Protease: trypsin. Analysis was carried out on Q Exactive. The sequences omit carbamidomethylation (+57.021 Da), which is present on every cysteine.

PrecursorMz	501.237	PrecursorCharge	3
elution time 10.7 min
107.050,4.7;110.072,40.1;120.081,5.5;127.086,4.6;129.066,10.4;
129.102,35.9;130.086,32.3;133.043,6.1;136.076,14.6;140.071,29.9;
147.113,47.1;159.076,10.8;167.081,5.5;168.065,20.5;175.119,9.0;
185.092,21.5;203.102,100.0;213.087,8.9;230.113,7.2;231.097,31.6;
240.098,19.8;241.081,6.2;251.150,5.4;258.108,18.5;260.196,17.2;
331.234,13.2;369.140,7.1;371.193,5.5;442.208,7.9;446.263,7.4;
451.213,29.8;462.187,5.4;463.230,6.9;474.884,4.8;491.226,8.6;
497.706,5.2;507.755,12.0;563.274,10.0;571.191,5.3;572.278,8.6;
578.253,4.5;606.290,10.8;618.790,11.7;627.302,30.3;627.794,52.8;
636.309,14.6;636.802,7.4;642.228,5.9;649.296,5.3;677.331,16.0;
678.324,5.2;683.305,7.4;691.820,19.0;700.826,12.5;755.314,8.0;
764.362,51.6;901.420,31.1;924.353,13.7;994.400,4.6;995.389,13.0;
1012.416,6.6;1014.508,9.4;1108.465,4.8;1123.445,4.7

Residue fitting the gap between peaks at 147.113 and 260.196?
The step is 113.083; leucine or isoleucine (L/I) has residue mass 113.084 and matches it.

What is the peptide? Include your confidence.
1. TEQELHSACDALK | very strong

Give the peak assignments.
110.072: immonium H, 129.102: y1-H2O, 130.086: y1-NH3, 133.043: immonium C(cam), 147.113: y1, 159.076: int SA, 203.102: a2, 213.087: b2-H2O, 230.113: int EQ-CO, 231.097: b2, 240.098: int EQ-H2O, 251.150: int LH, 258.108: int EQ, 260.196: y2, 331.234: y3, 371.193: int QEL, 442.208: y8-H2O++, 446.263: y4, 451.213: y8++, 507.755: y9++, 563.274: y10-H2O++, 572.278: y10++, 606.290: y5, 627.302: y11-H2O++, 627.794: y11-NH3++, 636.309: y11++, 677.331: y6, 691.820: y12-H2O++, 700.826: y12++, 764.362: y7, 901.420: y8, 1014.508: y9

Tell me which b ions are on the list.
b2.

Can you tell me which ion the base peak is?
m/z 203.102 is labelled a2, which refers to the first 2 residues (TE), charge 1+, minus CO.